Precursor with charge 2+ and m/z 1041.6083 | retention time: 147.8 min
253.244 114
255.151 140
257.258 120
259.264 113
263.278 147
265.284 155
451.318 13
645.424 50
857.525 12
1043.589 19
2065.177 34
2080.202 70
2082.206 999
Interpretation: (+304.21)-NLLPDASLQEFVK(+304.21), probability 0.60
Observed mass: 2081.202 Da
Ions assigned: 451.318 y1 | 645.424 b3 | 2082.206 parent

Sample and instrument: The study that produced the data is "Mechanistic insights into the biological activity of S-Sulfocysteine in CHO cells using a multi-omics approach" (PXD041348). Origin (species): Cricetulus griseus. Recorded for this sample: run type: fraction series; strain: CHO-K1 GS; material: cells; extract: tryptic peptides, high pH reversed-phase fraction; fraction: fraction 3. Protease used: trypsin. These spectra were measured on timsTOF Pro.